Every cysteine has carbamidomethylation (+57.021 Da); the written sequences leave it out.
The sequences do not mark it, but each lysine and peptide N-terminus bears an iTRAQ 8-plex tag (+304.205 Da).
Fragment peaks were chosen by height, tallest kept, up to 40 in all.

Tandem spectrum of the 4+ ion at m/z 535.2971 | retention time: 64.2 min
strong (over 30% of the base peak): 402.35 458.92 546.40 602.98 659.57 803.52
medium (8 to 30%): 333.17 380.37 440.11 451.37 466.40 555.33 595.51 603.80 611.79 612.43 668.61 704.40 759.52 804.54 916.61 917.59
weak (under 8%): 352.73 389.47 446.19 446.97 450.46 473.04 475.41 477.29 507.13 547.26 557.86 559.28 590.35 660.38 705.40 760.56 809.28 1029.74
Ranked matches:
1. GDINVLLCGDPGTAK (99%)
Modifications: only the fixed ones
Chemical formula: C78[13C]14H156N24[15N]2O29S
Precursor mass error: -3.3 ppm
Cleavages seen: 10 of 14
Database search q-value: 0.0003
Neutral mass: 2137.159 Da
Order taken from the database: G1-D2, G9-D10, P11-T13
Identified fragments: 389.47 is y5^2; 402.35 is b5^2; 451.37 is y1; 458.92 is b6^2; 466.40 is y7-H2O^2; 475.41 is y7^2; 477.29 is b2; 546.40 is y8-H2O^2; 555.33 is y8^2; 590.35 is b3; 595.51 is b8^2; 602.98 is y9-H2O^2; 611.79 is y9^2; 659.57 is y10-H2O^2; 668.61 is y10^2; 704.40 is b4; 705.40 is b4 iso1; 759.52 is y5-H2O; 803.52 is b5; 804.54 is b5 iso1; 809.28 is b13^2; 916.61 is b6; 917.59 is b6 iso1; 1029.74 is b7

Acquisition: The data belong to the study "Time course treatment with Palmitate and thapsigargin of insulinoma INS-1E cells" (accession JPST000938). Species: Rattus rattus. Proteolytic enzyme: trypsin. Mass spectrometer LTQ Orbitrap Velos, fragmentation CID. Expect fragment mass errors of up to 0.5 m/z.